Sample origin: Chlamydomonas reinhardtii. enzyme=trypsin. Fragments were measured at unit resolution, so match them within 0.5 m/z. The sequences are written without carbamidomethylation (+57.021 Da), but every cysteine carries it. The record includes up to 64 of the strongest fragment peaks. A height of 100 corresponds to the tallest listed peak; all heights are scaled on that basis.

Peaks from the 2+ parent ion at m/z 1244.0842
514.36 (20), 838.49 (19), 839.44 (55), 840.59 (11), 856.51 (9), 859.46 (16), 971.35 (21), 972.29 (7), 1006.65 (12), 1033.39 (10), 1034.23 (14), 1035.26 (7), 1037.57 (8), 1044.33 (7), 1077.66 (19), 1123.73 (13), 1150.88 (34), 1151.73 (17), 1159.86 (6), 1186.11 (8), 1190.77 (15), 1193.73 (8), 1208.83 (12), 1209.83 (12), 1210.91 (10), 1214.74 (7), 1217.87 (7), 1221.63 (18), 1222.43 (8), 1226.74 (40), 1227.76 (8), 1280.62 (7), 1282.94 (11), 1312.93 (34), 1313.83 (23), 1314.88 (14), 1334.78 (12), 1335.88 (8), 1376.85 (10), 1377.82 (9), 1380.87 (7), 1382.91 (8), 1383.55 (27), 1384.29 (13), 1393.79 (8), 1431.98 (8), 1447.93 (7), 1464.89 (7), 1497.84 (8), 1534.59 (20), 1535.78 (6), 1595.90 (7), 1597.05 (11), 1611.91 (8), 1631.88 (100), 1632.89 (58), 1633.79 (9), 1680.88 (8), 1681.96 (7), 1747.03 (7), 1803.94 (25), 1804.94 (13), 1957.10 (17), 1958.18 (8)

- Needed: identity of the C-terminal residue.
  Arginine [R].

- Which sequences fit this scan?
  QLSAFHGDPSAWLAFSEEPNQR [confident]

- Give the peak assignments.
  514.36 → y4
838.49 → b8-H2O
839.44 → b8-NH3
840.59 → b8-NH3 M+1
856.51 → b8
859.46 → y7
971.35 → y17++
1006.65 → y8
1077.66 → y9
1123.73 → y20++
1190.77 → y10
1280.62 → b12-NH3
1376.85 → y11
1377.82 → y11 M+1
1382.91 → a13
1393.79 → b13-NH3
1447.93 → y12
1464.89 → b14-NH3
1611.91 → b15-NH3
1631.88 → y14
1632.89 → y14 M+1
1747.03 → y15
1803.94 → y16
1804.94 → y16 M+1

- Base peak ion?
  Ion y14 is the peak at m/z 1631.88: the last 14 residues (PSAWLAFSEEPNQR), charge 1+.